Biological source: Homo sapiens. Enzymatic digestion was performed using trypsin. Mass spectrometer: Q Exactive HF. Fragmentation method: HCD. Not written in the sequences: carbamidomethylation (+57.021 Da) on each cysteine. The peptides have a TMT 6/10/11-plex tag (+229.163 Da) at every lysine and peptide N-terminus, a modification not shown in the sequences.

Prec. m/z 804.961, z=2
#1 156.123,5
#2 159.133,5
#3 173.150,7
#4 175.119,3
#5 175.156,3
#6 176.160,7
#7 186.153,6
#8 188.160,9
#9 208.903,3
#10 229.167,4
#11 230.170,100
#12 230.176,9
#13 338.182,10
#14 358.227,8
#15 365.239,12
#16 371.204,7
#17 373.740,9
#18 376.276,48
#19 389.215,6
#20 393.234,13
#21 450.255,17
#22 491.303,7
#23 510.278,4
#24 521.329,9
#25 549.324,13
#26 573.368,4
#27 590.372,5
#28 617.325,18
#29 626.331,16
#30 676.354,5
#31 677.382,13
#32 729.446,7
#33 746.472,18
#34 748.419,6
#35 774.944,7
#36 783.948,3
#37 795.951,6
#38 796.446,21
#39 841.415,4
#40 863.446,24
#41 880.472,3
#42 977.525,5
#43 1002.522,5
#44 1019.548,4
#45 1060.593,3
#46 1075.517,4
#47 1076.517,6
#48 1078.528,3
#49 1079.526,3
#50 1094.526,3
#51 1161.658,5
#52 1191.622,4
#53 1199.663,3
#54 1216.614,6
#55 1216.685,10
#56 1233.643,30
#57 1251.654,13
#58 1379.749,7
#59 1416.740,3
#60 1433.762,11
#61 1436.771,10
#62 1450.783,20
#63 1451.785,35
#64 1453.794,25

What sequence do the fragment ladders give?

The neutral mass is 1607.907 Da for the 2+ precursor at m/z 804.961.

Reading the y ions from the C-terminus, with water plus a proton (19.018) as the start:
y1 376.276: +357.258 = K(+229.16)
y2 491.303: +115.027 = D
y3 590.372: +99.069 = V
y4 746.472: +156.100 = R
y 1060.593: +314.121 = perhaps Q + W (order unknown)
y 1216.685: +156.092 = perhaps R, or G + V (order unknown)
Intact peptide (MH+) less the final y ion: 392.23 = Y with the terminal +229.16

Series: b; read from: N-terminus; start: a proton (1.007):
b1 393.234: +392.227 = Y with the terminal +229.16
b2 450.255: +57.021 = G
b3 549.324: +99.069 = V
b4 677.382: +128.058 = Q
b5 748.419: +71.037 = A
b6 863.446: +115.027 = D
b7 1019.548: +156.102 = R
b9 1233.643: +214.095 = perhaps D + V (order unknown)
Remainder from the last b ion to MH+ minus water: 357.26 = K(+229.16)

With a calculated mass of 1607.904 Da, YGVQADRVDK is the matched peptide.

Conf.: firm, 99%
Fragment ions:
m/z 376.276: y1
m/z 491.303: y2
m/z 590.372: y3
m/z 746.472: y4
m/z 1060.593: y7
m/z 1216.685: y9
m/z 393.234: b1
m/z 450.255: b2
m/z 549.324: b3
m/z 677.382: b4
m/z 748.419: b5
m/z 863.446: b6
m/z 1019.548: b7
m/z 510.278: b7(2+)
m/z 1233.643: b9
m/z 617.325: b9(2+)
m/z 729.446: y4-NH3
m/z 1199.663: y9-NH3
m/z 1002.522: b7-NH3
m/z 1216.614: b9-NH3
m/z 365.239: a1
m/z 521.329: a3
m/z 795.951: p-H2O(2+)
m/z 796.446: p-NH3(2+)
m/z 371.204: int. DRV
m/z 230.170: whole tag